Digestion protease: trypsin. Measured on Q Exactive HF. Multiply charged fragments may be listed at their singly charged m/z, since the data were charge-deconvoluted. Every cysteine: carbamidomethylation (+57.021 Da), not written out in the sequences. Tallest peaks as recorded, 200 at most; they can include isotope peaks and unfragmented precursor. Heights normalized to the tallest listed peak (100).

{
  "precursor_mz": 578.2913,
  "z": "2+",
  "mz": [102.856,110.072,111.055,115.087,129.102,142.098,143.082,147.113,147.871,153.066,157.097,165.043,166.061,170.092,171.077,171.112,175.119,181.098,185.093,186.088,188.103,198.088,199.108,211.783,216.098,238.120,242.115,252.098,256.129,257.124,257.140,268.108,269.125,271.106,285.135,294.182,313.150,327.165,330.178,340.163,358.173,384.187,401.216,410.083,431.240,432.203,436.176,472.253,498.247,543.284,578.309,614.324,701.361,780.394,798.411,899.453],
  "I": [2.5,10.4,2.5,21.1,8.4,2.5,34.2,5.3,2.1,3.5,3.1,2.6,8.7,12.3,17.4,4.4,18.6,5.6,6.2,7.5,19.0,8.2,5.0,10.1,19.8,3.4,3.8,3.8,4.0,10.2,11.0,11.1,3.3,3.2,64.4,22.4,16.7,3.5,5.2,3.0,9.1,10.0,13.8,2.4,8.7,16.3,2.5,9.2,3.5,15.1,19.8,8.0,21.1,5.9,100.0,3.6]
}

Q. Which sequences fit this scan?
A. AANTPSAAAPER
Estimated confidence: near certain

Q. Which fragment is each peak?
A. y1 = 175.119, y3 = 401.216, y4 = 472.253, y5 = 543.284, y6 = 614.324, y7 = 701.361, y8 = 798.411, y9 = 899.453, b2 = 143.082, b3 = 257.124, b4 = 358.173, y3-17 = 384.187, y8-18 = 780.394, y10-18(2+) = 498.247, b4-18 = 340.163, a2 = 115.087, a4 = 330.178, int. PS-28 = 157.097, int. TP-28 = 171.112, int. TP-18 = 181.098, int. PS = 185.093, int. AN = 186.088, int. NT-28 = 188.103, int. NT-18 = 198.088, int. TP = 199.108, int. NT = 216.098, int. PSA-18 = 238.120, int. PSA = 256.129, int. NTP = 313.150, int. PSAA = 327.165

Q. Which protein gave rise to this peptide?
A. Hypothetical membrane associated protein (H16_A0141, Q0KFC8), residues 105 to 116.

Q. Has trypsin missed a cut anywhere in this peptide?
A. None were missed.

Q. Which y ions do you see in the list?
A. y1, y3, y4, y5, y6, y7, y8 and y9.